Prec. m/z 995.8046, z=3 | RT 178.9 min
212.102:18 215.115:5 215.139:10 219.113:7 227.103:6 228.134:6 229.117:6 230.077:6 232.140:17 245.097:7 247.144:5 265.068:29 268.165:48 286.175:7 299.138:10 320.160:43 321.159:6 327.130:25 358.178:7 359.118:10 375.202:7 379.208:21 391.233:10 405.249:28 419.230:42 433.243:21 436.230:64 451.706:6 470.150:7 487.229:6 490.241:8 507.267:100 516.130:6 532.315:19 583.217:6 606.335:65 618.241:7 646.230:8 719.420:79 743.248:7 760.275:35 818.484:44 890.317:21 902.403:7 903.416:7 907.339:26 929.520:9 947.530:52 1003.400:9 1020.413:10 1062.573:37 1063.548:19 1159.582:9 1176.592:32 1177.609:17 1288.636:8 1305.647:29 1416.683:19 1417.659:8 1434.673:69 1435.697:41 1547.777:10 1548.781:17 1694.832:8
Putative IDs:
1. ITAFVPNDGC(mmts)LNFIEENDEVLVAGFGR (prob. 0.99)
Mods: methylthio (MMTS) blocking on C10 | Calculated monoisotopic mass: 2984.4048 Da | Error: -4.3 ppm | Taxon: Homo sapiens | Observed mass: 2984.392 Da | Order not fixed by the main ion series: I1-T2, P6-N12, N17-D18, G26-R27
Peak identities:
232.14,y2 +GR
379.21,y3 +F
436.23,y4 +G
507.27,y5 +A
606.34,y6 +V
719.42,y7 +L
818.48,y8 +V
947.53,y9 +E
1176.59,y11 +ND
1305.65,y12 +E
1434.67,y13 +E
1547.78,y14 +I
1694.83,y15 +F
215.14,b2 +IT
286.18,b3 +A
433.24,b4 +F
532.32,b5 +V
215.12,y2-NH3
490.24,y5-NH3
929.52,y9-H2O
1159.58,y11-NH3
1416.68,y13-H2O
1417.66,y13-NH3
268.17,b3-H2O
405.25,a4
212.10,internal-PN
219.11,internal-AF
228.13,internal-LN
229.12,internal-EV
230.08,internal-ND
247.14,internal-FV
320.16,internal-TAF
327.13,internal-PND
359.12,internal-END
375.20,internal-LNF
419.23,internal-TAFV
646.23,internal-PNDGC(mmts)L
1548.78,y14 13C

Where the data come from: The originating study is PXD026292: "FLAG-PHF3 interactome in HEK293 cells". Origin (species): Homo sapiens. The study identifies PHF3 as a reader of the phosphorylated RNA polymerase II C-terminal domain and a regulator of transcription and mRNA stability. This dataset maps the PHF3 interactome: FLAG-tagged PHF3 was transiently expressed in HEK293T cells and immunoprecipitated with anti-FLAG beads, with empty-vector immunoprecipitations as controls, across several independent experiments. The sample: strain: HEK293T; material: cells (anti-FLAG immunoprecipitate); time: 48 h after transfection; extract: glycine eluate, trypsin digest. The digesting enzyme was trypsin. Instrument = Q Exactive; fragmentation = HCD.